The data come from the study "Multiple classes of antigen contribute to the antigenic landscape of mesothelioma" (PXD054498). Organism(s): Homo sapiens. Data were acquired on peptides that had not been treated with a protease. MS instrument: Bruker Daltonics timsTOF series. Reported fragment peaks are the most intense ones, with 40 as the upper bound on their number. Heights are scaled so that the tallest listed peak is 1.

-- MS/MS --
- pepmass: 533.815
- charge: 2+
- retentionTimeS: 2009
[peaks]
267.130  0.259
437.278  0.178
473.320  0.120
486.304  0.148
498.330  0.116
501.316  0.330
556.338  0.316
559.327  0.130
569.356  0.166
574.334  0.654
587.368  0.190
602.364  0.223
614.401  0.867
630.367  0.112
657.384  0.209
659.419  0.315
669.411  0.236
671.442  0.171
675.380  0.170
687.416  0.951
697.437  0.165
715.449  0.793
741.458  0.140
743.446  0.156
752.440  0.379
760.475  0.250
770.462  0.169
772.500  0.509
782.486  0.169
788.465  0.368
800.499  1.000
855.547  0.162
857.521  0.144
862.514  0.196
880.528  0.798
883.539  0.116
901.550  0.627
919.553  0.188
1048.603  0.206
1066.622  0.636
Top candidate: SVKKMILTF [99%]
PTMs: none; Calculated mass: 1065.6256 Da; Bond coverage: 6 of 8; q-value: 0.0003; Stretches of unproven order: S1-V2, K4-M5
Ions assigned:
y2: 267.130
y6: 752.440
y7: 880.528
b5: 574.334
b6: 687.416
b7: 800.499
b8: 901.550
y7-H2O: 862.514
b6-H2O: 669.411
b7-H2O: 782.486
b8-H2O: 883.539
a6: 659.419
a7: 772.500
parent: 1066.622
internal KMIL: 486.304
internal KKMI: 501.316